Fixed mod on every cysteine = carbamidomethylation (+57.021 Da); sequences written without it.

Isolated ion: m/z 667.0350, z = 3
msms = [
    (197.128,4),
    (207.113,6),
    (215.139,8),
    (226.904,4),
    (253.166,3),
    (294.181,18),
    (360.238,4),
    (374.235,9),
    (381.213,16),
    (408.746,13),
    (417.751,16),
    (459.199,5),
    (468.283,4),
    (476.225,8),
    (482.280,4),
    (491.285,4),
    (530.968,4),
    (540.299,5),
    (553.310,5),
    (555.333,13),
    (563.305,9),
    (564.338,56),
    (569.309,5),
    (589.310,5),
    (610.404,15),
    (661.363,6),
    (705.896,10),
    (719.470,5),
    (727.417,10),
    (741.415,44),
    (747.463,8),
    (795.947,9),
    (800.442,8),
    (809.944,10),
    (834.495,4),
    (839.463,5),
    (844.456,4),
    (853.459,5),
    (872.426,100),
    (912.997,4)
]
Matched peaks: [(294.181, "y2"), (381.213, "y3"), (564.338, "y10^2"), (476.225, "b4"), (589.310, "b5"), (872.426, "b8"), (705.896, "b13^2"), (741.415, "b14^2"), (809.944, "b15^2"), (853.459, "b16^2"), (555.333, "y10-H2O^2"), (459.199, "b4-NH3"), (844.456, "b16-H2O^2"), (661.363, "prec-NH3^3"), (553.310, "internal-PADIR")]
Suggested sequence: FGDRIPADIRVVAAHSFK (fairly confident, 90%)
PTMs: none | Formula: C91H143N27O24 | Precursor error: +1.6 ppm | Bonds covered: 7 of 17 | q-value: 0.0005 | From protein: Sodium/potassium-transporting ATPase subunit alpha (A4LAB2) | Order taken from the database: F1-R4, P6-D8, I9-A13, F17-K18

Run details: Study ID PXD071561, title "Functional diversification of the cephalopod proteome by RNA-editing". The specimen is from Doryteuthis pealeii. Digested with trypsin. Instrument: Orbitrap Exploris 480 (fragmentation by HCD).